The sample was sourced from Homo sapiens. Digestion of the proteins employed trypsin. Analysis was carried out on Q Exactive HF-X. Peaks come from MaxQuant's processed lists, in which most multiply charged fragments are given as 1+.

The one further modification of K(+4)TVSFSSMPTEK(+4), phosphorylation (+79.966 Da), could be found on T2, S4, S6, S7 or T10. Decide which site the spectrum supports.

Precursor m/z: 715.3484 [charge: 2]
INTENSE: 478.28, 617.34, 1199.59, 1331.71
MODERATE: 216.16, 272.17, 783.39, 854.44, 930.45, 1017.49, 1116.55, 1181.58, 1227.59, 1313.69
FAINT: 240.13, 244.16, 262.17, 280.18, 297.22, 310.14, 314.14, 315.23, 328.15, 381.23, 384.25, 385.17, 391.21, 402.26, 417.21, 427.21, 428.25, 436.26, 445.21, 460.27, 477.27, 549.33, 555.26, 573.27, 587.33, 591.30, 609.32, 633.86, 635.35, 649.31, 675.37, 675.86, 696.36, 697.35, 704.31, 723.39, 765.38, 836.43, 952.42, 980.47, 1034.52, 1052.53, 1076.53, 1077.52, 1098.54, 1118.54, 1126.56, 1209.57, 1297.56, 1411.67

The modification is placed on T2, which gives K(+4)T(ph)VSFSSMPTEK(+4). A modification at T2 accounts for b2 at 314.14, y9 at 1017.49 and y10 at 1116.55, whereas one at S4 does not. The fragment evidence, y7 at 783.39, y9 at 1017.49 and y10 at 1116.55, agrees with T2 but not with S6. y7 at 783.39, y9 at 1017.49 and y10 at 1116.55 can be explained by T2 but not by S7.

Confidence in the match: 0.98
Explained peaks:
b2-H3PO4 216.16
y2-H2O 262.17
y2 280.18
int(PTE-H2O) 310.14
b2 314.14
b3-H3PO4 315.23
int(PTE) 328.15
y3 381.23
b4-H3PO4 402.26
y4-H2O 460.27
y4 478.28
b5-H3PO4 549.33
y5 609.32
y6 696.36
b7-H3PO4 723.39
y7-H2O 765.38
y7 783.39
b8-H3PO4 854.44
y8 930.45
b8 952.42
y9 1017.49
b10-H3PO4 1052.53
y10-H2O 1098.54
y10 1116.55
b11-H3PO4 1181.58
y11-H3PO4 1199.59
y11 1297.56